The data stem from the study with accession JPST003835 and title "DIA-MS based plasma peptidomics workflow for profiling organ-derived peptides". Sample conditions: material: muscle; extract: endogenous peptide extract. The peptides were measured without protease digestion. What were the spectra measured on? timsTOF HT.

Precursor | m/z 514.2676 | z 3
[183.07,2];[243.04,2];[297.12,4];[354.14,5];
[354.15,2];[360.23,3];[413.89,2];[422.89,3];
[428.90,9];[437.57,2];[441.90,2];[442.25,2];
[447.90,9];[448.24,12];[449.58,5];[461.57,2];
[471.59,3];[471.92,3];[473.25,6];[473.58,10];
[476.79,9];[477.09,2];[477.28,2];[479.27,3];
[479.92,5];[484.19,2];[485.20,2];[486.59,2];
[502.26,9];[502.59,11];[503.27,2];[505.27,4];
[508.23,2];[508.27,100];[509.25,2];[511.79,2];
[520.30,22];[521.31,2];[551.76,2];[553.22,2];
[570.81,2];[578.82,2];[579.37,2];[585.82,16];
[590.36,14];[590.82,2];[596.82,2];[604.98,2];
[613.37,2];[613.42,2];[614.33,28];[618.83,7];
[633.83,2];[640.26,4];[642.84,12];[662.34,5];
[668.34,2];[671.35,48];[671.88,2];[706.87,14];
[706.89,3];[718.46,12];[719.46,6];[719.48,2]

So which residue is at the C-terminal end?
S (serine).

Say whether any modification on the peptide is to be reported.
No reportable modification.

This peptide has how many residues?
15 amino acid residues.

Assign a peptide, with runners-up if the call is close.
QAGGGMSSFKTRVKS (firm, 99%)

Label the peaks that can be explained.
- b2-NH3, 183.07
- b4-NH3, 297.12
- b5-NH3, 354.14
- y12^3+, 428.90
- y13^3+, 447.90
- y13^3+ isotope, 448.24
- y8^2+, 476.79
- b6-H2O, 484.19
- prec-H2O^3+, 508.27
- y9-NH3^2+, 511.79
- y9^2+, 520.30
- y10^2+, 585.82
- y5, 590.36
- y11^2+, 614.33
- y12-H2O^2+, 633.83
- y12^2+, 642.84
- y13-H2O^2+, 662.34
- y13^2+, 671.35
- y14^2+, 706.87
- y6, 718.46